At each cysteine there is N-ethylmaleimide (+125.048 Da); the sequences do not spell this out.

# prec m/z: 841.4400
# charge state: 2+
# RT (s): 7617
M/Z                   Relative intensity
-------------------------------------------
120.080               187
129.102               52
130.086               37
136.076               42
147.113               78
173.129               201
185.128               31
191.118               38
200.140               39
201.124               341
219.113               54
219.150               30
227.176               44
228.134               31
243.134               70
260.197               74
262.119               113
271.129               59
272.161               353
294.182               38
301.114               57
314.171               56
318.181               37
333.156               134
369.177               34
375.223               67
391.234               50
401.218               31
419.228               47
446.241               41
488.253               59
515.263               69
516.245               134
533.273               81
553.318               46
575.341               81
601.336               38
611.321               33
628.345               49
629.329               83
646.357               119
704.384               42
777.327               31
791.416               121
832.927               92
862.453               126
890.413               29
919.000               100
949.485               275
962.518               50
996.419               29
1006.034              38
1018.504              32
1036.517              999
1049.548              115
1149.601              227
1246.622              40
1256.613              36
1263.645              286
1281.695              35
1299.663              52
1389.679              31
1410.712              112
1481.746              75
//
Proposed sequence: SLAFNISSASESLDLK
Assignment confidence: 99%
Elemental formula: C73H120N18O27; Calculated mass: 1680.8570 Da; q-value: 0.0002; Protein match: GH07286p (Dmel\CG13850, Q9VD14); Neutral mass: 1680.865 Da; Order not fixed by the main ion series: S1-L2, S12-L13
Peak assignments: {"120.080": "F immonium", "129.102": "y1-H2O", "130.086": "y1-NH3", "147.113": "y1", "173.129": "a2", "185.128": "int. LA", "191.118": "int. AF-CO", "200.140": "int. NI-CO", "201.124": "b2", "219.113": "int. AF", "228.134": "int. NI", "260.197": "y2", "262.119": "int. FN", "272.161": "b3", "333.156": "int. AFN", "375.223": "y3", "391.234": "a4", "401.218": "b4-H2O", "419.228": "b4", "446.241": "int. LAFN", "515.263": "b5-H2O", "516.245": "b5-NH3", "533.273": "b5", "575.341": "y5", "628.345": "b6-H2O", "629.329": "b6-NH3", "646.357": "b6", "704.384": "y6", "791.416": "y7", "832.927": "precursor-NH3 2+", "862.453": "y8", "949.485": "y9", "1018.504": "y10-H2O", "1036.517": "y10", "1149.601": "y11", "1246.622": "y12-NH3", "1263.645": "y12", "1410.712": "y13", "1481.746": "y14"}

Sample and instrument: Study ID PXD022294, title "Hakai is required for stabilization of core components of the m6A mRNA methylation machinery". Material from Drosophila melanogaster was analysed. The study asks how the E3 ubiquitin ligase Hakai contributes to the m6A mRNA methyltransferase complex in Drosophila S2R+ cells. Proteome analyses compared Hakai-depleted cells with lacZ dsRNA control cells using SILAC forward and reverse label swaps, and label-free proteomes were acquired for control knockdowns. Sample details: strain: S2R+; material: cells; silac mix: Hakai knockdown (heavy) vs lacZ control knockdown (light), forward. Protease used: trypsin. Fragmentation was carried out by HCD, with Q Exactive Plus as the instrument.